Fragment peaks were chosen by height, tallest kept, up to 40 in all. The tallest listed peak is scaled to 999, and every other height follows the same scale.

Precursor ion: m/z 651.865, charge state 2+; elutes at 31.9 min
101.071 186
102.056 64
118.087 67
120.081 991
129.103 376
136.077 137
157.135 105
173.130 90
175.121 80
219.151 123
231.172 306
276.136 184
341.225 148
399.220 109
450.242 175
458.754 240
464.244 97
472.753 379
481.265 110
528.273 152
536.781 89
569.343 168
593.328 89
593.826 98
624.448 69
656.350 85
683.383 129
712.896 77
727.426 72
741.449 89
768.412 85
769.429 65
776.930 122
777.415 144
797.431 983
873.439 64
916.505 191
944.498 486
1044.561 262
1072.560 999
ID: AIRVEGGNFQLV (prob. 0.99)
Monoisotopic mass: 1301.7092 Da
Share of listed intensity explained: 72%
Backbone bonds with an ion: 6 of 11
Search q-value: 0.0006
Precursor neutral mass: 1301.715 Da
Peptide ends: one end was not made by the enzyme
Fragment ions: 101.071 (imm Q), 102.056 (imm E), 118.087 (y1), 120.081 (imm F), 157.135 (a2), 231.172 (y2), 276.136 (internal FQ), 399.220 (b8^2), 464.244 (b9-NH3^2), 472.753 (b9^2), 528.273 (b10-NH3^2), 536.781 (b10^2), 569.343 (b5), 593.328 (b11^2), 593.826 (b11^2 isotope), 683.383 (b7), 797.431 (b8), 916.505 (a9), 944.498 (b9), 1044.561 (a10), 1072.560 (b10)

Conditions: The sample analysed here came from Desulfofundulus sp. TPOSR. The protease here was trypsin. Data were collected with HCD fragmentation on Orbitrap Exploris 480.